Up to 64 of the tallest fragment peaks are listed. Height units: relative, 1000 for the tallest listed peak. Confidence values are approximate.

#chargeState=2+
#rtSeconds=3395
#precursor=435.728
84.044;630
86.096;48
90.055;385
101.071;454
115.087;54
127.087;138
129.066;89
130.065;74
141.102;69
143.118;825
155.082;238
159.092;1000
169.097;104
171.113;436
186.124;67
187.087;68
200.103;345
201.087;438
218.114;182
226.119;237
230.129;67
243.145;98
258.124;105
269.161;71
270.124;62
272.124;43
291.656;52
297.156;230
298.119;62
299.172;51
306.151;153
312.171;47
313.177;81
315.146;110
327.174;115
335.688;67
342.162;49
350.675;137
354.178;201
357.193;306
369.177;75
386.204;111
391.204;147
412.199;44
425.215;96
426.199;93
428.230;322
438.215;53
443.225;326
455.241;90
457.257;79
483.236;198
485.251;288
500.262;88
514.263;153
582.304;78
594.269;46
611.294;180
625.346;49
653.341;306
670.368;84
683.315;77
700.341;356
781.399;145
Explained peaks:
Imm-Q-NH3: 84.044
y1: 90.055
Imm-Q: 101.071
internal-GP-CO: 127.087
internal-AG: 129.066
internal-PA-CO: 141.102
a2: 143.118
internal-GP: 155.082
Imm-W: 159.092
internal-PA: 169.097
b2: 171.113
y2-H2O: 200.103
y2-NH3: 201.087
y2: 218.114
internal-AGP: 226.119
internal-WA-CO: 230.129
internal-WA: 258.124
y3-NH3: 272.124
internal-PAQ: 297.156
internal-WAG: 315.146
internal-GPAQ: 354.178
b3: 357.193
y4-NH3: 369.177
y4: 386.204
internal-WAGP: 412.199
y5-NH3: 426.199
b4: 428.230
y5: 443.225
a5: 457.257
b5: 485.251
y6: 514.263
b6: 582.304
a7: 625.346
b7: 653.341
y7-NH3: 683.315
y7: 700.341
b8: 781.399
Best match: AVWAGPAQA
P(correct): 0.99
PTMs: none
Calculated monoisotopic mass: 869.4396 Da
Bond coverage: 7 of 8
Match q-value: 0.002
Taxon: Homo sapiens
Measured neutral mass: 869.441 Da

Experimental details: The sample material stems from Homo sapiens. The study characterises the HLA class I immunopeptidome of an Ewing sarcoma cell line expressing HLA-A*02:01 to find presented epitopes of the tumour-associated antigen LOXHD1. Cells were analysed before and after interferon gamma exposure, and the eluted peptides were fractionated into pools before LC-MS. Conditions of this sample: run type: fraction series; strain: SK-N-MC expressing HLA-A*02:01; material: cells; health: Ewing sarcoma; treatment: interferon gamma; dose: 100 IU/mL; time: 24 h; extract: HLA class I peptides (bb7.2 immunoprecipitation); fraction: 5. No digest: the peptides were measured without adding a protease. Instrument and fragmentation method: Orbitrap Fusion, HCD.